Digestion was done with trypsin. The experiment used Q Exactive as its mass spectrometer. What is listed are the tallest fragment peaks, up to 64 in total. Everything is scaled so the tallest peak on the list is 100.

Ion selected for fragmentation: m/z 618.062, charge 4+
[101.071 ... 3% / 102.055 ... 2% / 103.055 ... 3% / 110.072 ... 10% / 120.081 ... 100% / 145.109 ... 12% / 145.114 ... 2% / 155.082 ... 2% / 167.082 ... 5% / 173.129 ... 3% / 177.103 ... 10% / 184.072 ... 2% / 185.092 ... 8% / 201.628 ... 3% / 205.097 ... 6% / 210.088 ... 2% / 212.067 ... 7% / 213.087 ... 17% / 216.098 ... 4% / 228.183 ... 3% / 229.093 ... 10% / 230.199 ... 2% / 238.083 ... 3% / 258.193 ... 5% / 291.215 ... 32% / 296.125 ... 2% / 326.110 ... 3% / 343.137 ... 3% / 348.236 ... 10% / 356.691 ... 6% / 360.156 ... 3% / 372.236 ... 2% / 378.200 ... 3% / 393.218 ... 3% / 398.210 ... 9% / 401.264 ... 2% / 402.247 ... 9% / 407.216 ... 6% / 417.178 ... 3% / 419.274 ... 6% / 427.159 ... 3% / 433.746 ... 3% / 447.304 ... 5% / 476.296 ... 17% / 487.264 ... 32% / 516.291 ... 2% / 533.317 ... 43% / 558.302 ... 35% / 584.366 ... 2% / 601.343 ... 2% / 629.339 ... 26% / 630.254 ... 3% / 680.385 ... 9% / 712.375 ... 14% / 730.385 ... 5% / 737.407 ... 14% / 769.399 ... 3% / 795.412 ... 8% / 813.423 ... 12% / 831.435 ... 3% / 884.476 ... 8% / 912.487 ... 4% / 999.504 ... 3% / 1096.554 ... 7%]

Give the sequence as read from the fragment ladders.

The precursor's neutral mass is 2468.219 Da, given m/z 618.062 and charge 4+.

The y ladder begins at 19.018 (water plus a proton) and is read from the C-terminus:
y1 291.215: +272.197 = K(+144.10)
y2 419.274: +128.059 = Q
y3 476.296: +57.022 = G
y4 533.317: +57.021 = G
y5 680.385: +147.068 = F
y6 737.407: +57.022 = G
y7 884.476: +147.069 = F
y8 999.504: +115.028 = D
y9 1096.554: +97.050 = P
MH+ minus the last y ion: 1372.67 = an unassigned stretch

The b-ion series, read from the N-terminus, with a start of 1.007 (one proton):
b1 258.193: +257.186 = L/I with the terminal +144.10
b? 372.236: +114.043 = possibly N, or G + G
b? 487.264: +115.028 = D
b? 558.302: +71.038 = A
b? 629.339: +71.037 = A
b? 730.385: +101.046 = T
b? 831.435: +101.050 = T

The complement of y 1096.554 lies 542.24 from b 831.435: an unassigned stretch

Reading, N- to C-terminus: (itraq4)-L[gap 114.043]DAATT[gap 542.24]PDFGFGGQK(itraq4) (unresolved stretches are given as masses). I and L are not distinguished.

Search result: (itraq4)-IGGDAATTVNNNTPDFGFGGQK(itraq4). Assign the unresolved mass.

114.043 Da is GG, whose residues add up to 114.043.
542.24 Da is VNNNT, whose residues add up to 542.245.
The whole peptide comes to 2468.218 Da, against 2468.219 measured.

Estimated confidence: very high
What each peak is: 101.07 (immonium Q), 120.08 (immonium F), 145.11 (whole tag), 177.10 (int FG-CO), 185.09 (int PD-CO), 201.63 (y2-NH3++), 205.10 (int FG), 213.09 (int PD), 216.10 (int NT), 229.09 (int NN), 230.20 (a1+), 258.19 (b1+), 291.22 (y1+), 343.14 (int NNN), 360.16 (int PDF), 372.24 (b3+), 401.26 (y2-H2O+), 402.25 (y2-NH3+), 417.18 (int PDFG), 419.27 (y2+), 476.30 (y3+), 487.26 (b4+), 516.29 (y4-NH3+), 533.32 (y4+), 558.30 (b5+), 601.34 (a6+), 629.34 (b6+), 680.39 (y5+), 712.38 (b7-H2O+), 730.39 (b7+), 737.41 (y6+), 813.42 (b8-H2O+), 831.44 (b8+), 884.48 (y7+), 912.49 (b9-H2O+), 999.50 (y8+), 1096.55 (y9+)